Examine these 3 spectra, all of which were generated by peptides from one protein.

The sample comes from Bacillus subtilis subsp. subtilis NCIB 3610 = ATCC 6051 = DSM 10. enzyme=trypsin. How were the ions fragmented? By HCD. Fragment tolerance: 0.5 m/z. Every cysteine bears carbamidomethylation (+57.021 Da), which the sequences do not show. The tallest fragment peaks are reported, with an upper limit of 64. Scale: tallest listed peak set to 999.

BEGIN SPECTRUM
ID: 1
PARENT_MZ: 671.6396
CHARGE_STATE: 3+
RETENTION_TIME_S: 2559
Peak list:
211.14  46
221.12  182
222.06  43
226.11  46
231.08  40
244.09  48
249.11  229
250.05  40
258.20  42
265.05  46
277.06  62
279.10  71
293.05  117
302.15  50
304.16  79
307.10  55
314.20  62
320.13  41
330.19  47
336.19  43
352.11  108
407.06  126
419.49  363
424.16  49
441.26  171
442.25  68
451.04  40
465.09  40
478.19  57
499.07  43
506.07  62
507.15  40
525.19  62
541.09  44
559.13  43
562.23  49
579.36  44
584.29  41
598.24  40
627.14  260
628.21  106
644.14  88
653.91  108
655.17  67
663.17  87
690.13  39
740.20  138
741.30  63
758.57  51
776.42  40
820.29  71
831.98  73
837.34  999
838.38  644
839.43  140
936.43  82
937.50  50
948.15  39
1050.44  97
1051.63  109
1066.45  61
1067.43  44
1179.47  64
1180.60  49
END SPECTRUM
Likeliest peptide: GYMM[+15.9949]TAYENVPLWHER - 0.85 or GYM[+15.9949]MTAYENVPLWHER - 0.15
Same sequence; the site is what is uncertain.
Assignments (best match):
b2+ or y3++: 221.12
y2+: 304.16
b3+: 352.11
y6++: 419.49
y3-NH3+: 424.16
y3+: 441.26
y3+ isotope: 442.25
b4+: 499.07
y4+: 627.14
y4+ isotope: 628.21
y10-H2O++ or y10-NH3++: 663.17
y5+: 740.20
y5+ isotope: 741.30
y6-NH3+: 820.29
y6+: 837.34
y6+ isotope: 838.38
y7+: 936.43
y7+ isotope: 937.50
y8+: 1050.44
y9+: 1179.47
y9+ isotope: 1180.60

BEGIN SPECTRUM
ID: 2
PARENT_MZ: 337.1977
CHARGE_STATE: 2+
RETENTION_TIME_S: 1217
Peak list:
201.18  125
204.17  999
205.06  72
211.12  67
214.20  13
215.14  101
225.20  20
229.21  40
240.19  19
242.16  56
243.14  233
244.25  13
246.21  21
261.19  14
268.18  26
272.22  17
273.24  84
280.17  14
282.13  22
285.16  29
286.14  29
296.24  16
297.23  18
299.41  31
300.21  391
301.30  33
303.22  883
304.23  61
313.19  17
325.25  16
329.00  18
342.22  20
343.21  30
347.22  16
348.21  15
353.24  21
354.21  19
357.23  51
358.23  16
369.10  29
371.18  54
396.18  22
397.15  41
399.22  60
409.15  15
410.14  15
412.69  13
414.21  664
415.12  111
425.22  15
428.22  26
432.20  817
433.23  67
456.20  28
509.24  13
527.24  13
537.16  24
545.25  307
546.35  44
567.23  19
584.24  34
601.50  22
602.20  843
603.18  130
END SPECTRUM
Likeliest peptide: AGIEVGK - 0.99
Assignments:
y2+: 204.17
b3+: 242.16
y5++: 273.24
y3-H2O+: 285.16
y3-NH3+: 286.14
y3+: 303.22
a4+: 343.21
b4-H2O+: 353.24
b4+: 371.18
y4+: 432.20
y4+ isotope: 433.23
y5+: 545.25
y5+ isotope: 546.35
y6-H2O+: 584.24
y6+: 602.20
y6+ isotope: 603.18

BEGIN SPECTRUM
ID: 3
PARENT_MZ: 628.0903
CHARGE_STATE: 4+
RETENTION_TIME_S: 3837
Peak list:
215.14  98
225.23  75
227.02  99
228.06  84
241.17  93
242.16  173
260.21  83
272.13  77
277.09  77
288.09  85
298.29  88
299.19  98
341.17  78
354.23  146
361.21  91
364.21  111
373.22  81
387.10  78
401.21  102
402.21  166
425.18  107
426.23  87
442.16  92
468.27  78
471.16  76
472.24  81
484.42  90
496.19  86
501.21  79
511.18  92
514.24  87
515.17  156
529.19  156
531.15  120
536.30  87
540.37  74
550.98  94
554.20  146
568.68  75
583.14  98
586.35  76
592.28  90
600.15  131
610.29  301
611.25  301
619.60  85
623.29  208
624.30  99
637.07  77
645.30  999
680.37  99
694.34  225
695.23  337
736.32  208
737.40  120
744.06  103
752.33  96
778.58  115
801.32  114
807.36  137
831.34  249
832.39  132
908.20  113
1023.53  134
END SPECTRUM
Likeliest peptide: KWVHYGLTSTDVVDTALSYLLK - 0.99
Assignments:
y2+: 260.21
y3+: 373.22
y4+: 536.30
y5+: 623.29
y5+ isotope: 624.30
b11++: 645.30
b12++: 694.34
y6+: 736.32
y6+ isotope: 737.40
b13++: 744.06
b14++: 801.32
y7+: 807.36
y9+: 1023.53

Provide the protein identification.
Adenylosuccinate lyase (purB, P12047).

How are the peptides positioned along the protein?
KWVHYGLTSTDVVDTALSYLLK (86-107), AGIEVGK (173-179), GYMMTAYENVPLWHER (286-301).

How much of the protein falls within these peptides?
They cover 10% of the protein, 45 of its 431 residues.